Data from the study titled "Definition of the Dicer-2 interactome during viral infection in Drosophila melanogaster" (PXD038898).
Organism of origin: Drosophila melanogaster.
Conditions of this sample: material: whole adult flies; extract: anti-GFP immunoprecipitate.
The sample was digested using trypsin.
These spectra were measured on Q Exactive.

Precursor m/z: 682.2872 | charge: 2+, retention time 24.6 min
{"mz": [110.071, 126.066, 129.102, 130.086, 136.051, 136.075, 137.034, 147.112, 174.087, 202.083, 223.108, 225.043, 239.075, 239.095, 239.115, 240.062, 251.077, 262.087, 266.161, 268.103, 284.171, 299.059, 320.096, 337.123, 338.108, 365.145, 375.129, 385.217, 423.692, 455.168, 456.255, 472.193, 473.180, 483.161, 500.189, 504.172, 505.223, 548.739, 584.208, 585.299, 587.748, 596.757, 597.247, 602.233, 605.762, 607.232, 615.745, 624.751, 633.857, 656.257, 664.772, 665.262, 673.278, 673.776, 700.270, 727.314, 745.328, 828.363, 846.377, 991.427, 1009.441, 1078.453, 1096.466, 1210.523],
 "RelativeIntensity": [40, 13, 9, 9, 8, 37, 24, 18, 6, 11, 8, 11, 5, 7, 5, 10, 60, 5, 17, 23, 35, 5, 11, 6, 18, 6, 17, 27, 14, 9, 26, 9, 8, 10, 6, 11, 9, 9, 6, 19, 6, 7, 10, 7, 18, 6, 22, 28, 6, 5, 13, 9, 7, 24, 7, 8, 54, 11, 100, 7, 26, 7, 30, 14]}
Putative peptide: H(+15.99)NSYTC(+57.02)EATHK [high]
Mods: oxidation on H1 and carbamidomethylation on C6 | Calculated mass: 1362.5623 Da | Cleavages seen: 10 of 10 | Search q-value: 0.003 | Measured neutral mass: 1362.560 Da | Order not fixed by the main ion series: none
Ions assigned:
147.112,y1
284.171,y2
385.217,y3
456.255,y4
585.299,y5
745.328,y6
846.377,y7
423.692,y7^2+
1009.441,y8
505.223,y8^2+
1096.466,y9
548.739,y9^2+
1210.523,y10
605.762,y10^2+
268.103,b2
129.102,y1-H2O
130.086,y1-NH3
266.161,y2-H2O
727.314,y6-H2O
828.363,y7-H2O
991.427,y8-H2O
1078.453,y9-H2O
596.757,y10-H2O^2+
597.247,y10-NH3^2+
251.077,b2-NH3
337.123,b3-H2O
338.108,b3-NH3
500.189,b4-H2O
126.066,a1
673.278,parent-H2O^2+
673.776,parent-NH3^2+
174.087,NS-CO internal
202.083,NS internal
239.115,TH internal
262.087,TC(+57.02) internal
365.145,NSY internal
110.071,H immonium
136.075,Y immonium